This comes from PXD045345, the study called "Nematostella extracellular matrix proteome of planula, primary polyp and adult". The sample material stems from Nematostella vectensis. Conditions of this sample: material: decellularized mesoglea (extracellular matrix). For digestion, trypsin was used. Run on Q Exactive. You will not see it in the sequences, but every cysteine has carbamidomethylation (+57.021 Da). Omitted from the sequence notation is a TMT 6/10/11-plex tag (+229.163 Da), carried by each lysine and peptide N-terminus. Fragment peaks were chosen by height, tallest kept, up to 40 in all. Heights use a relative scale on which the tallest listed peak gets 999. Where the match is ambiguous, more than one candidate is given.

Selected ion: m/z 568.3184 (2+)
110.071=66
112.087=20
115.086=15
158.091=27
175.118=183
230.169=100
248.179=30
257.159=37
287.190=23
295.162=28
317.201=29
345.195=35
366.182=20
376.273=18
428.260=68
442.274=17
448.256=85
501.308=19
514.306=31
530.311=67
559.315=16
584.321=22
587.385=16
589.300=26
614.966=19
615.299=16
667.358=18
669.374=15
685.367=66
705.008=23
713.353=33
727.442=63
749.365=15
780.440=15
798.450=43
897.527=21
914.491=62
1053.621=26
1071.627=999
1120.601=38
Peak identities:
112.09	immonium R-NH3
158.09	y1-NH3
175.12	y1
230.17	tag ion
257.16	y2-NH3
317.20	a1
345.20	b1
559.32	parent-H2O(2+)
584.32	b4-CH4SO
587.39	y5
685.37	b5-CH4SO
727.44	y7-CH4SO
749.37	b5
798.45	b6-CH4SO
897.53	b7-CH4SO
Peptide matches:
#1 DGM[Oxidation]VTIVR - 90%
Formula: C45[13C]4H87N12[15N]O15S
Matched intensity: 28%
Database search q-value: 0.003
Order not fixed by the main ion series: G2-M3, V4-T5, I6-V7